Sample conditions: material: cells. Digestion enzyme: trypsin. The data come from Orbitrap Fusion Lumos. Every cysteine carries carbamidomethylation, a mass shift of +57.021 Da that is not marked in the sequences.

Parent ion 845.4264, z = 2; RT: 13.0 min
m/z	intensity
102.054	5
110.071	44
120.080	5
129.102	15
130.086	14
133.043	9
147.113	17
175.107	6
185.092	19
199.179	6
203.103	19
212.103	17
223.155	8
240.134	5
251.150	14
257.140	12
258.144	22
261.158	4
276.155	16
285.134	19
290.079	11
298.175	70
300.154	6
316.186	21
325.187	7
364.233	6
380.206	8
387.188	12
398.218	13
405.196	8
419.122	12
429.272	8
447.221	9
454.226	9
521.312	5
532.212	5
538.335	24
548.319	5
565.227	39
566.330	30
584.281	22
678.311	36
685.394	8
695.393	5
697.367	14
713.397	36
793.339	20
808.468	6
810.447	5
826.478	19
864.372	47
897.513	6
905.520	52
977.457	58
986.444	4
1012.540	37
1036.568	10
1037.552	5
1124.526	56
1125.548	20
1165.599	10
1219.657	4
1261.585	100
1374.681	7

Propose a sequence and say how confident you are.
TTLLHFIADICEEK - 99%

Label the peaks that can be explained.
147.113 y1; 276.155 y2; 405.196 y3; 565.227 y4; 678.311 y5; 793.339 y6; 864.372 y7; 977.457 y8; 1124.526 y9; 1261.585 y10; 1374.681 y11; 203.103 b2; 316.186 b3; 429.272 b4; 566.330 b5; 713.397 b6; 826.478 b7; 897.513 b8; 1012.540 b9; 129.102 y1-H2O; 130.086 y1-NH3; 258.144 y2-H2O; 387.188 y3-H2O; 185.092 b2-H2O; 298.175 b3-H2O; 548.319 b5-H2O; 695.393 b6-H2O; 808.468 b7-H2O; 175.107 a2; 538.335 a5; 223.155 internal-LH-CO; 251.150 internal-LH; 257.140 internal-HF-CO; 261.158 internal-FI; 285.134 internal-HF; 290.079 internal-CE; 300.154 internal-IAD; 364.233 internal-LLH; 398.218 internal-LHF; 419.122 internal-CEE; 447.221 internal-FIAD; 102.054 imm E; 110.071 imm H; 120.080 imm F; 133.043 imm C(cam)

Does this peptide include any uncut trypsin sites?
It has none.

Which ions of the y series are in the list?
y1, y2, y3, y4, y5, y6, y7, y8, y9, y10 and y11.

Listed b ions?
b2, b3, b4, b5, b6, b7, b8 and b9.